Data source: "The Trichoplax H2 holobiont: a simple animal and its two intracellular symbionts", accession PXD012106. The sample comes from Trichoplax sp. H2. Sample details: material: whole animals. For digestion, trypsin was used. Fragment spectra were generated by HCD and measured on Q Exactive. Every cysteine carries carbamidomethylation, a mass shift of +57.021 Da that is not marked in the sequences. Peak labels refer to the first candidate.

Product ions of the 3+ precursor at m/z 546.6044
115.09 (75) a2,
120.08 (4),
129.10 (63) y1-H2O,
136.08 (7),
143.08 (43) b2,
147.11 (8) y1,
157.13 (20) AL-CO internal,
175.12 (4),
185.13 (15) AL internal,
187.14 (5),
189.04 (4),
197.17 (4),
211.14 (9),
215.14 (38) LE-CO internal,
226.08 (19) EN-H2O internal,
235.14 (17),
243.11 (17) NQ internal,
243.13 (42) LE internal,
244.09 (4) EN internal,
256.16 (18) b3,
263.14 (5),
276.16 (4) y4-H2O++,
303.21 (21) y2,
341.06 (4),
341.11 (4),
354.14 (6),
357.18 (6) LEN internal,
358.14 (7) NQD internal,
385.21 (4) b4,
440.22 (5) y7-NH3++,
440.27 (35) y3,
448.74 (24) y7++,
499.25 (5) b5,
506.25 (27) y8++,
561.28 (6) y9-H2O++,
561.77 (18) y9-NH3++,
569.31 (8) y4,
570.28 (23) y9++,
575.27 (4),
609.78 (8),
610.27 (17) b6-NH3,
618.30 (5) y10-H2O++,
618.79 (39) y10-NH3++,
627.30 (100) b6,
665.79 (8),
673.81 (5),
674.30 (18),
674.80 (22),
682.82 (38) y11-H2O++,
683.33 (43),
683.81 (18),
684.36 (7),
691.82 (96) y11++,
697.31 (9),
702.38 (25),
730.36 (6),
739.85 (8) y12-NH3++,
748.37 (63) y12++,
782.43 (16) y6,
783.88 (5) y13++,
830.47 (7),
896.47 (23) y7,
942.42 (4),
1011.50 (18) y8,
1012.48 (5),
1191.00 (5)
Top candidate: AALENQDNVNEHRK - 99%
Modifications: none; Formula: C66H108N24O25; Calculated monoisotopic mass: 1636.7917 Da; Precursor error: -0.2 ppm; Backbone bonds with an ion: 12 of 13; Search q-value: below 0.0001; Neutral mass: 1636.791 Da; Residues the ladder does not order: V9-N10